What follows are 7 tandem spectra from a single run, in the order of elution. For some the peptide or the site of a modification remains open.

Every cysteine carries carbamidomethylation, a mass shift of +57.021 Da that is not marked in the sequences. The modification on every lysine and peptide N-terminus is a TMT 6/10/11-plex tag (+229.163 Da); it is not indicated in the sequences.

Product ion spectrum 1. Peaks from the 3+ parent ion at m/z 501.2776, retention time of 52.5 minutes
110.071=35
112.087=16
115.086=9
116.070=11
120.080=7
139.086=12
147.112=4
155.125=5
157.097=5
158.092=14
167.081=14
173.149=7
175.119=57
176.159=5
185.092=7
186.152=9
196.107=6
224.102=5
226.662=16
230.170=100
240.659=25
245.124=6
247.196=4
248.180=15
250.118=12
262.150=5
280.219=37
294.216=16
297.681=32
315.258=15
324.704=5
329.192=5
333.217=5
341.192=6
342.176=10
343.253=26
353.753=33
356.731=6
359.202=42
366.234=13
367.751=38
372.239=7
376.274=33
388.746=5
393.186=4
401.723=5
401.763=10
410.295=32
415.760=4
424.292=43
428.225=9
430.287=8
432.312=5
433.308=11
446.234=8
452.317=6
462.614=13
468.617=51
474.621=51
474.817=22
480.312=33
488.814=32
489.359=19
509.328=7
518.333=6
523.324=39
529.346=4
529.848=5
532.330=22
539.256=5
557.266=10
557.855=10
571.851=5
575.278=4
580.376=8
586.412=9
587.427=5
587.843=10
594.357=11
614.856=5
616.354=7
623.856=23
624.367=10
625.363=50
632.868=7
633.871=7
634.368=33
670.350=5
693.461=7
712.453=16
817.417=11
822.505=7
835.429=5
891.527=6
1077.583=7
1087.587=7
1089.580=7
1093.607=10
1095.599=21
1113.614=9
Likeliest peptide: KFLES[Phospho]PSR
Est. probability: 99%
Measured neutral mass: 1500.811 Da
Peak identities:
- y1, 175.119
- y2, 262.150
- y3, 359.202
- b1, 587.427
- b1^2+, 294.216
- b2^2+, 367.751
- b3^2+, 424.292
- b4^2+, 488.814
- y1-NH3, 158.092
- y2-NH3, 245.124
- y3-H2O, 341.192
- y3-NH3, 342.176
- y4-H3PO4, 428.225
- y5-H3PO4, 557.266
- y6-H3PO4, 670.350
- y7-H3PO4, 817.417
- b5-H3PO4^2+, 523.324
- b6-H3PO4^2+, 571.851
- parent-H3PO4^3+, 468.617
- immonium R-NH3, 112.087
- immonium F, 120.080
- intact tag, 230.170

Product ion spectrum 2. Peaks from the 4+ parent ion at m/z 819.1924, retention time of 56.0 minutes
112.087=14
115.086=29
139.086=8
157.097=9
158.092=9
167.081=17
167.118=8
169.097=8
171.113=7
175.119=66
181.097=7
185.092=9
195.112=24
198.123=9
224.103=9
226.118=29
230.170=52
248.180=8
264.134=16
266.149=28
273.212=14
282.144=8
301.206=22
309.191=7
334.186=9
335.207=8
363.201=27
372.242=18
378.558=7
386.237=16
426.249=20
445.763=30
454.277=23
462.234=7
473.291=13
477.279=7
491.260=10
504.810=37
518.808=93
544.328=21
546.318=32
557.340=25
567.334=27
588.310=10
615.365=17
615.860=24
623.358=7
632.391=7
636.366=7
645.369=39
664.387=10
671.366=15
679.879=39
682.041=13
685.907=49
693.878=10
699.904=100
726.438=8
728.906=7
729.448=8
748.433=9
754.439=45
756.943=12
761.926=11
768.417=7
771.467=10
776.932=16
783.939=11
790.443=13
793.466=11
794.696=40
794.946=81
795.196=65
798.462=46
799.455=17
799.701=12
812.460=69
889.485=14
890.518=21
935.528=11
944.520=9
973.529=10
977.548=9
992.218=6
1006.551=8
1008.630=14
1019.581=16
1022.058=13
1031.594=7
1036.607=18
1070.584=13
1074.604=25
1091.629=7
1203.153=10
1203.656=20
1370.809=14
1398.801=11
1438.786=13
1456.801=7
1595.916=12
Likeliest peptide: AATAARPPAPPPAPQPPS[Phospho]PTPSPPRPTLAR
Est. probability: 80%
Close rivals: AATAARPPAPPPAPQPPSPT[Phospho]PSPPRPTLAR, probability 15%
Measured neutral mass: 3272.740 Da
Peak identities, assuming the first:
- y1, 175.119
- y5, 557.340
- y8^2+, 454.277
- y10, 1091.629
- y10^2+, 546.318
- y12^2+, 645.369
- b1, 301.206
- b2, 372.242
- b3, 473.291
- b4, 544.328
- b5, 615.365
- b6, 771.467
- b6^2+, 386.237
- b9, 1036.607
- b9^2+, 518.808
- b10^2+, 567.334
- b11^2+, 615.860
- b12^2+, 664.387
- b13, 1398.801
- b13^2+, 699.904
- b14^2+, 748.433
- b15^2+, 812.460
- y1-NH3, 158.092
- y7-NH3, 793.466
- y8-NH3, 890.518
- y8-NH3^2+, 445.763
- y9-NH3, 977.548
- y10-NH3, 1074.604
- y12-H2O^2+, 636.366
- y13-H3PO4^2+, 679.879
- y15-H3PO4^2+, 776.932
- y17-H3PO4^2+, 889.485
- y19-H3PO4^2+, 973.529
- y20-H3PO4^2+, 1022.058
- y21-H3PO4^2+, 1070.584
- y24-H3PO4^2+, 1203.153
- b6-NH3, 754.439
- b7-NH3^2+, 426.249
- b9-NH3, 1019.581
- a1, 273.212
- a13, 1370.809
- parent-H3PO4^4+, 794.696
- internal PS-CO, 157.097
- internal PS-H2O, 167.081
- internal PP-CO, 167.118
- internal PA, 169.097
- internal PS, 185.092
- internal PP, 195.112
- internal PQ-CO, 198.123
- internal PQ, 226.118
- internal PSP-H2O, 264.134
- internal PPA, 266.149
- internal PSP, 282.144
- internal PPAP, 363.201
- internal PPAPQ, 491.260
- internal PPPAPQ, 588.310
- immonium R-NH3, 112.087
- intact tag, 230.170
- parent-H3PO4^4+ isotope, 794.946
- parent-H3PO4^4+ 2nd isotope, 795.196
- y24-H3PO4^2+ isotope, 1203.656

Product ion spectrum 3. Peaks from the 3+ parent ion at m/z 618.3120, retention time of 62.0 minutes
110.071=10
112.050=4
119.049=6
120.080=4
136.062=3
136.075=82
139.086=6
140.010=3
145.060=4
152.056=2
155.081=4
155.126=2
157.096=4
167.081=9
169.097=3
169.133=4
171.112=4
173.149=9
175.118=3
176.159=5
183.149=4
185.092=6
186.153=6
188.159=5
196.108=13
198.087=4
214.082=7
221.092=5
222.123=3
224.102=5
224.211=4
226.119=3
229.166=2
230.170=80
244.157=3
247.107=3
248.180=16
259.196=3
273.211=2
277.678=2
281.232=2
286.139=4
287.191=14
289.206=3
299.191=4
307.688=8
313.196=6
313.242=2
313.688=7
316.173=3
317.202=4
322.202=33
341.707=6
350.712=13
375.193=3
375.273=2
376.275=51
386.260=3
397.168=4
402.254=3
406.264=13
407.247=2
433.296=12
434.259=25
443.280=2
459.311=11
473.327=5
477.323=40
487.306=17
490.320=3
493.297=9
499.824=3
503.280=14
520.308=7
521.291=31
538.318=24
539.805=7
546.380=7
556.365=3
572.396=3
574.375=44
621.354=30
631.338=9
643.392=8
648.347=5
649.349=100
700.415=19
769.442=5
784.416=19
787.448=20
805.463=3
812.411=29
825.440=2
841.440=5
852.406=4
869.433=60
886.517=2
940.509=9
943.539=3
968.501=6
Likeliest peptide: GFSQYGVSGS[Phospho]PTK
Est. probability: 99%
Measured neutral mass: 1851.914 Da
Peak identities:
- y1, 376.275
- y2, 477.323
- y3, 574.375
- b1, 287.191
- b2, 434.259
- b3, 521.291
- b4, 649.349
- b5, 812.411
- b6, 869.433
- b7, 968.501
- y2-H2O, 459.311
- y3-H2O, 556.365
- y4-H3PO4, 643.392
- y4-H3PO4^2+, 322.202
- y5-H3PO4, 700.415
- y5-H3PO4^2+, 350.712
- y6-H3PO4, 787.448
- y7-H3PO4, 886.517
- y8-H3PO4, 943.539
- b3-H2O, 503.280
- b4-H2O, 631.338
- b6-NH3, 852.406
- a1, 259.196
- a2, 406.264
- a3, 493.297
- a4, 621.354
- a5, 784.416
- a6, 841.440
- a7, 940.509
- internal SG, 145.060
- internal GV, 157.096
- internal YG, 221.092
- immonium F, 120.080
- immonium Y, 136.075
- intact tag, 230.170

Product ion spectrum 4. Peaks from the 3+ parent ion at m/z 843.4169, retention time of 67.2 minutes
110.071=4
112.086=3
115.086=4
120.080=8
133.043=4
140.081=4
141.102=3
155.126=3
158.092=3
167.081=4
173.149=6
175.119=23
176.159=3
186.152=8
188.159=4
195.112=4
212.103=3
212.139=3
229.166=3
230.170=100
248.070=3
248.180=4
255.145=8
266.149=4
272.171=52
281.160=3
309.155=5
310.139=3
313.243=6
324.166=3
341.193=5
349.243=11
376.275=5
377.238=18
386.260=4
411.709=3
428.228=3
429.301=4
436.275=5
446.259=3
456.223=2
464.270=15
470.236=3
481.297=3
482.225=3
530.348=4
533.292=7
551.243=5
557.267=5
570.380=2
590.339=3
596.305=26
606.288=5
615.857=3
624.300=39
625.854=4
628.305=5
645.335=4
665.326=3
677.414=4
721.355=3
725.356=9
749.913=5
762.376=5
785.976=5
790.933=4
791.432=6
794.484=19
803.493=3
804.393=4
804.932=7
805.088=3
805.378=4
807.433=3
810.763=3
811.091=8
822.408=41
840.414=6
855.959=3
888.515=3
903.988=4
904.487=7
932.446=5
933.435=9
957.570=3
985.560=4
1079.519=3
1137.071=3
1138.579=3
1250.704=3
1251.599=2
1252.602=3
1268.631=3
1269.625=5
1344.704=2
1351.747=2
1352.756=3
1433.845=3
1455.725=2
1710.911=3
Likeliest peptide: FSCPPNFTAKPPASES[Phospho]PR
Est. probability: 98%
Measured neutral mass: 2527.229 Da
Peak identities:
- y1, 175.119
- y2, 272.171
- b1, 377.238
- b2, 464.270
- b3, 624.300
- b4, 721.355
- b6, 932.446
- b7, 1079.519
- b9, 1251.599
- b10^2+, 804.932
- y1-NH3, 158.092
- y2-NH3, 255.145
- y3-H3PO4, 341.193
- y4-H3PO4, 470.236
- y5-H3PO4, 557.267
- y6-H3PO4, 628.305
- y8-H3PO4, 822.408
- y8-H3PO4^2+, 411.709
- y9-H3PO4^2+, 590.339
- y10-H3PO4, 1250.704
- y10-H3PO4^2+, 625.854
- y11-H3PO4, 1351.747
- y12-H3PO4^2+, 749.913
- y15-H3PO4^2+, 903.988
- b2-H2O, 446.259
- b3-H2O, 606.288
- a1, 349.243
- a2, 436.275
- a3, 596.305
- parent-H3PO4^3+, 810.763
- internal PP, 195.112
- internal PN, 212.103
- internal SC, 248.070
- internal PPA, 266.149
- internal PPN, 309.155
- internal AK, 429.301
- internal PPNF, 456.223
- internal PPASE, 482.225
- internal TAK, 530.348
- internal FTAK, 677.414
- internal PNFTAK, 888.515
- immonium R-NH3, 112.086
- immonium F, 120.080
- immonium C(cam), 133.043
- intact tag, 230.170
- y15-H3PO4^2+ isotope, 904.487
- b9 isotope, 1252.602
- y11-H3PO4 isotope, 1352.756

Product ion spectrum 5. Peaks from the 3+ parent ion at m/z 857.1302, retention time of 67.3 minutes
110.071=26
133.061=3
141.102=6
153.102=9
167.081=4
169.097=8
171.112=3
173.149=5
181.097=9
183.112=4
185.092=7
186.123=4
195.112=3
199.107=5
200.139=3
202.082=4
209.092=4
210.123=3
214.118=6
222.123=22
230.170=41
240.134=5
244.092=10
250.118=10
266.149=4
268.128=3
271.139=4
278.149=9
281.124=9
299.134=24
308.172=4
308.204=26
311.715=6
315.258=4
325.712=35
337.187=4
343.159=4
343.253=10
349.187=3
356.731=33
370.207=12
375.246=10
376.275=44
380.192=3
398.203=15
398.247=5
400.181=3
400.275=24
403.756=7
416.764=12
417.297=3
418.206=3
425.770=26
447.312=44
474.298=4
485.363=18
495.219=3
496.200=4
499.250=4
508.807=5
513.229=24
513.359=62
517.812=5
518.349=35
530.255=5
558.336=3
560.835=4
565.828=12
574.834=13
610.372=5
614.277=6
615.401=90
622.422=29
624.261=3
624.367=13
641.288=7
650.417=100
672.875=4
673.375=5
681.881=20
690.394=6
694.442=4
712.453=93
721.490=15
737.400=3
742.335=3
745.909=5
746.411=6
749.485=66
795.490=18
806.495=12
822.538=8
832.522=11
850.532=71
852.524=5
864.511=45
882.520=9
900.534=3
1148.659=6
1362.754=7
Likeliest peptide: LGLHVTPSNVDQVST[Phospho]PPAAK
Est. probability: 98%
Measured neutral mass: 2568.369 Da
Peak identities:
- y1, 376.275
- y2, 447.312
- y3, 518.349
- y4, 615.401
- y4^2+, 308.204
- y5, 712.453
- y5^2+, 356.731
- b1, 343.253
- b2, 400.275
- b3, 513.359
- b4, 650.417
- b4^2+, 325.712
- b5, 749.485
- b5^2+, 375.246
- b6, 850.532
- b6^2+, 425.770
- b7^2+, 474.298
- b8^2+, 517.812
- b9, 1148.659
- b9^2+, 574.834
- b10^2+, 624.367
- b11, 1362.754
- b11^2+, 681.881
- b12^2+, 745.909
- y6-H3PO4, 795.490
- y6-H3PO4^2+, 398.247
- y7-H3PO4, 882.520
- b6-H2O, 832.522
- b6-H2O^2+, 416.764
- b8-H2O^2+, 508.807
- b9-H2O^2+, 565.828
- b11-H2O^2+, 672.875
- b12-NH3^2+, 737.400
- a1, 315.258
- a3, 485.363
- a4, 622.422
- a5, 721.490
- a6, 822.538
- internal PA-CO, 141.102
- internal PS-H2O, 167.081
- internal PA, 169.097
- internal GL, 171.112
- internal TP-H2O, 181.097
- internal PS, 185.092
- internal NV-CO, 186.123
- internal PP, 195.112
- internal TP, 199.107
- internal SN, 202.082
- internal NV, 214.118
- internal PAA, 240.134
- internal DQ, 244.092
- internal PPA, 266.149
- internal PSN-H2O, 281.124
- internal PSN, 299.134
- internal GLH, 308.172
- internal PPAA, 337.187
- internal VDQ, 343.159
- internal PSNV, 398.203
- internal TPSN, 400.181
- internal PSNVD, 513.229
- internal PSNVDQ, 641.288
- immonium H, 110.071
- intact tag, 230.170
- b11-H2O^2+ isotope, 673.375
- b12^2+ isotope, 746.411

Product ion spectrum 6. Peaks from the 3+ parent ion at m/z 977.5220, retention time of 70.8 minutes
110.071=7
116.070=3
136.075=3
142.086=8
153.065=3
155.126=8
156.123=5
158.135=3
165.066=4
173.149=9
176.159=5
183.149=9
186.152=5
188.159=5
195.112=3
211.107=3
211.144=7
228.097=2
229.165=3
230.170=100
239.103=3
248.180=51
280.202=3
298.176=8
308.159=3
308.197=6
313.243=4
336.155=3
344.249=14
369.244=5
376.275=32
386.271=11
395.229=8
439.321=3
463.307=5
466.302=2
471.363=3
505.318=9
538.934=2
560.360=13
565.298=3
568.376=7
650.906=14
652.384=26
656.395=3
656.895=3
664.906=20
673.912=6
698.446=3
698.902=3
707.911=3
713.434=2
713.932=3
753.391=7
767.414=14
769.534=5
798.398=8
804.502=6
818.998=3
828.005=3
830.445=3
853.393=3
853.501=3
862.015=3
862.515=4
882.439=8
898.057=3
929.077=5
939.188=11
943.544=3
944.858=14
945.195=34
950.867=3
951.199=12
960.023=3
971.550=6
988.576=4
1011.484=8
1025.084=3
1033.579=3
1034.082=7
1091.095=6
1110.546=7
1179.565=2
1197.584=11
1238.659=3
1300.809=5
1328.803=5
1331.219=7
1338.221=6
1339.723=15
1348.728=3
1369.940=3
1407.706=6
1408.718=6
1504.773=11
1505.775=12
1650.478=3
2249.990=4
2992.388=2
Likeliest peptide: RLS[Phospho]SASTGKPPLSVEDDFEK
Est. probability: 40%
Close rivals: RLSSAS[Phospho]TGKPPLSVEDDFEK, probability 25%; RLSS[Phospho]ASTGKPPLSVEDDFEK, probability 20%; RLSSAST[Phospho]GKPPLSVEDDFEK, probability 15%
Measured neutral mass: 2929.544 Da
Peak identities, assuming the first:
- y1, 376.275
- y2, 505.318
- y3, 652.384
- y4, 767.414
- y5, 882.439
- y6, 1011.484
- y7, 1110.546
- y8, 1197.584
- y10, 1407.706
- y11, 1504.773
- y13^2+, 960.023
- b1, 386.271
- b4, 753.391
- y8-H2O, 1179.565
- b3-H3PO4, 568.376
- b8-H3PO4, 971.550
- b9-H3PO4, 1328.803
- b9-H3PO4^2+, 664.906
- b10-H3PO4^2+, 713.434
- b13-H3PO4^2+, 862.015
- b16-H3PO4^2+, 1033.579
- b17-H3PO4^2+, 1091.095
- a2, 471.363
- parent-H3PO4^3+, 944.858
- internal PLS, 298.176
- internal PPL, 308.197
- internal PPLS, 395.229
- intact tag, 230.170
- b10-H3PO4^2+ isotope, 713.932
- b13-H3PO4^2+ isotope, 862.515
- parent-H3PO4^3+ isotope, 945.195
- b16-H3PO4^2+ isotope, 1034.082
- y10 isotope, 1408.718
- y11 isotope, 1505.775

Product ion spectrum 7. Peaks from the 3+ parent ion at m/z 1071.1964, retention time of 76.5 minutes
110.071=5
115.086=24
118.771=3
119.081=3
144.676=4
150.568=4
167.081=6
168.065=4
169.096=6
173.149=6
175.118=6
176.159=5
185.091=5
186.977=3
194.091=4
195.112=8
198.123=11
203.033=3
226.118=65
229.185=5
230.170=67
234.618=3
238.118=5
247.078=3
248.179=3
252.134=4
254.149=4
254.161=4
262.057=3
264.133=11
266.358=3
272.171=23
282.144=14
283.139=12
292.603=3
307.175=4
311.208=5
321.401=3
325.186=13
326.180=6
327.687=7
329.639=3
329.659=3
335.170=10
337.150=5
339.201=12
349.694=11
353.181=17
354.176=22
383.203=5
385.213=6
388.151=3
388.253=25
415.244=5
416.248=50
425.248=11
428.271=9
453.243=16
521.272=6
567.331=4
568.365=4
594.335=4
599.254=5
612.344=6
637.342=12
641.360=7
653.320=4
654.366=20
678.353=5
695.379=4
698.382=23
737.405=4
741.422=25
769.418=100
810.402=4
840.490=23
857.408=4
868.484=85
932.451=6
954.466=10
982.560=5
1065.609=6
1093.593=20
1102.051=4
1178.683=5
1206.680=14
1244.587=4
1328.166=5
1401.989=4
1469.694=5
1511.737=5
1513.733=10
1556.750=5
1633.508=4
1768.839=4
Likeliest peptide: WPQGAVPQLPPSAPATSEMTTT[Phospho]PERPR
Est. probability: 90%
Measured neutral mass: 3210.567 Da
Peak identities:
- y1, 175.118
- y2, 272.171
- y3, 428.271
- y5, 654.366
- y5^2+, 327.687
- b1, 416.248
- b3, 641.360
- b4, 698.382
- b5, 769.418
- b6, 868.484
- b8, 1093.593
- b9, 1206.680
- y2-H2O, 254.161
- y5-NH3, 637.342
- y6-H3PO4, 737.405
- y16-H3PO4^2+, 857.408
- y18-H3PO4^2+, 954.466
- a1, 388.253
- a5, 741.422
- a6, 840.490
- a9, 1178.683
- internal PPS-H2O, 264.133
- internal PPS, 282.144
- internal PQG, 283.139
- internal VPQ, 325.186
- internal PQL, 339.201
- internal PPSA, 353.181
- internal PQGA, 354.176
- internal PER, 383.203
- internal PQGAV, 453.243
- internal PPSAPA, 521.272
- intact tag, 230.170

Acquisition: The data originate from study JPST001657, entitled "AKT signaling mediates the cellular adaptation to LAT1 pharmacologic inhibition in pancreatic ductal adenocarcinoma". Taxon: Homo sapiens. Proteins were subjected to digestion with trypsin. Instrument | Q Exactive.